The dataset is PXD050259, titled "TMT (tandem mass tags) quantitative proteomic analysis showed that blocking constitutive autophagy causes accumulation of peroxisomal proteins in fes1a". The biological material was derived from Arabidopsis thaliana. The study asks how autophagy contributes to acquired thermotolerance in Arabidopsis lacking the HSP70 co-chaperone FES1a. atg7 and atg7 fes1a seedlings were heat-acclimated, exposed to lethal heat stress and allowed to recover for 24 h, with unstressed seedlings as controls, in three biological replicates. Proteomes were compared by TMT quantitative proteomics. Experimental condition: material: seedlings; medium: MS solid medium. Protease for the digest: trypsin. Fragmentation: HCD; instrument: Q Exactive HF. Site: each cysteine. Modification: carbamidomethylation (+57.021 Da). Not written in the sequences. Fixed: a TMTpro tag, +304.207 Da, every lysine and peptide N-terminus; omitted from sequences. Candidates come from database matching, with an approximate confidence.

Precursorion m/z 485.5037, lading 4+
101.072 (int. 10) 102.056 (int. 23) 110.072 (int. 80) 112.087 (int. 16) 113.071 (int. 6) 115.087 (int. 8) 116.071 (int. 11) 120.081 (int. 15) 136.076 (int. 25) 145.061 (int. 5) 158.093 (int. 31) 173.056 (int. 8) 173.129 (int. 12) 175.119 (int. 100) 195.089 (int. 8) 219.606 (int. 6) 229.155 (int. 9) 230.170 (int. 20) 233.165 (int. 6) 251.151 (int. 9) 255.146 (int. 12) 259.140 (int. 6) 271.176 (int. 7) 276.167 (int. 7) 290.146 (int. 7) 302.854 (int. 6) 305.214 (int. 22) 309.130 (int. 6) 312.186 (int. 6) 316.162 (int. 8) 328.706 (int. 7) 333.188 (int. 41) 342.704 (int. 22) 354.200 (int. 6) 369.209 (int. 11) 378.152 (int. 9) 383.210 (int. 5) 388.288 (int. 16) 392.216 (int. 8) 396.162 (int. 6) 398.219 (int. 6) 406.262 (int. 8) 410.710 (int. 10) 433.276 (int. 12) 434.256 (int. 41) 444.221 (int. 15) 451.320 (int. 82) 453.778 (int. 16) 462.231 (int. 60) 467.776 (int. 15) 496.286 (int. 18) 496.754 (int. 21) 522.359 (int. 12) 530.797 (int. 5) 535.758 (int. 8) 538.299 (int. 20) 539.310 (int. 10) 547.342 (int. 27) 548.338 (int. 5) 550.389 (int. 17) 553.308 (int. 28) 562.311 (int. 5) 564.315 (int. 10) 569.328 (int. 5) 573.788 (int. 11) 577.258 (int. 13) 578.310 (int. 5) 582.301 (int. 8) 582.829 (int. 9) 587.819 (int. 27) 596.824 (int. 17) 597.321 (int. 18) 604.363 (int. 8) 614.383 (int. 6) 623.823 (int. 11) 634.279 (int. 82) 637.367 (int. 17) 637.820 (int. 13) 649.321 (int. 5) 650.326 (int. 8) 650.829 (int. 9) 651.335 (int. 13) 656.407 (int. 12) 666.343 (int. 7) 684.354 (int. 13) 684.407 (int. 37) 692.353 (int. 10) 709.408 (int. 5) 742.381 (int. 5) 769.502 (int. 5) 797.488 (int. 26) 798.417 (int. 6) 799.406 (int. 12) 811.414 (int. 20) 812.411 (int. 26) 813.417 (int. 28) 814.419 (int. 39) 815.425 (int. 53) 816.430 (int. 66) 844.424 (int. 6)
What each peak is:
ion	m/z
y1	175.119
y2	276.167
y3	333.188
y4	462.231
y5	577.258
y6	634.279
b1	434.256
b2	547.342
b3	684.407
b3^2	342.704
b4	797.488
b5^2	467.776
b5^3	312.186
b6^2	496.286
b7^2	553.308
b7^3	369.209
b8^2	596.824
b8^3	398.219
y1-NH3	158.093
y2-NH3	259.140
y3-NH3	316.162
y4-H2O	444.221
y6-NH3^2	309.130
b8-H2O^2	587.819
a1	406.262
a3	656.407
int(GD-CO)	145.061
int(GD)	173.056
int(HG)	195.089
int(LH)	251.151
int(HGNS)	396.162
Imm-E	102.056
Imm-H	110.072
Imm-R-NH3	112.087
intact tag	305.214
b8^2 isotope	597.321
Proposed sequence: ELHLHGNSIGDEGTR, probability 99%
Molecular formula: C75[13C]7H132N24[15N]2O28
Calculated mass: 1937.9880 Da
Precursor error: -1.2 ppm
Observed mass: 1937.986 Da